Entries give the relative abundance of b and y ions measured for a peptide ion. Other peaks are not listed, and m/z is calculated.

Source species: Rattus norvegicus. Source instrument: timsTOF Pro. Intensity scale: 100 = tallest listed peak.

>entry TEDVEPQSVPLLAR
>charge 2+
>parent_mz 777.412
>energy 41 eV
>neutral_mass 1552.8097
# m/e, Abundance, assignment
1323.727, 33, y_12
1109.631, 16, y_10
1082.500, 39, b_10
980.589, 100, y_9
886.379, 32, b_8
883.536, 19, y_8
755.477, 27, y_7
668.445, 9, y_6
574.235, 78, b_5
569.377, 35, y_5
472.324, 53, y_4
445.193, 43, b_4
359.240, 48, y_3
346.124, 73, b_3
//

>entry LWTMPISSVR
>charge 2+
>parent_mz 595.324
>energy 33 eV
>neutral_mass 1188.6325
# m/e, Abundance, assignment
1076.556, 25, y_9
890.476, 83, y_8
789.429, 45, y_7
742.396, 26, b_6
658.388, 100, y_6
561.336, 60, y_5
448.251, 39, y_4
401.218, 74, b_3
361.219, 39, y_3
300.171, 61, b_2
//

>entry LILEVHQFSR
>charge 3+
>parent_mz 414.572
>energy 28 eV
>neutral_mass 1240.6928
# m/e, Abundance, assignment
1015.532, 12, y_8
902.448, 30, y_7
773.405, 34, y_6
674.337, 100, y_5
537.278, 69, y_4
508.270, 26, y_8^2
451.728, 33, y_7^2
409.219, 59, y_3
387.206, 41, y_6^2
337.672, 36, y_5^2
227.175, 23, b_2
//

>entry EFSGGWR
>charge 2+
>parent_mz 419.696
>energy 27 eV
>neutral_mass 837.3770
# m/e, Abundance, assignment
709.342, 14, y_6
562.273, 100, y_5
475.241, 53, y_4
418.220, 49, y_3
361.198, 40, y_2
//

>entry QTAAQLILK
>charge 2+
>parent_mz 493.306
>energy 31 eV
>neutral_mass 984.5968
# m/e, Abundance, assignment
857.545, 36, y_8
756.498, 100, y_7
726.414, 57, b_7
685.461, 99, y_6
614.424, 74, y_5
613.330, 51, b_6
486.365, 45, y_4
373.281, 62, y_3
372.188, 21, b_4
260.197, 43, y_2
//

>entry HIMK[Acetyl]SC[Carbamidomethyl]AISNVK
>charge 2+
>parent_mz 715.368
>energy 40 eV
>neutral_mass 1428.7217
# m/e, Abundance, assignment
1292.670, 30, y_11
1283.624, 48, b_11
1184.555, 100, b_10
1179.586, 76, y_10
1070.512, 36, b_9
1048.546, 35, y_9
983.480, 57, b_8
878.440, 65, y_8
870.396, 57, b_7
799.359, 27, b_6
791.408, 56, y_7
639.328, 20, b_5
631.377, 46, y_6
560.340, 56, y_5
552.296, 50, b_4
447.256, 51, y_4
382.191, 31, b_3
360.224, 28, y_3
251.150, 88, b_2
246.181, 41, y_2
//

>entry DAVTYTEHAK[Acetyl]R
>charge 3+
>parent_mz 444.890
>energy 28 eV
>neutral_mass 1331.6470
# m/e, Abundance, assignment
1047.522, 40, y_8
946.474, 20, y_7
783.411, 68, y_6
682.363, 64, y_5
651.298, 31, b_6
573.799, 60, y_9^2
553.320, 34, y_4
524.265, 100, y_8^2
473.741, 45, y_7^2
416.262, 34, y_3
392.209, 41, y_6^2
345.224, 17, y_2
341.685, 39, y_5^2
//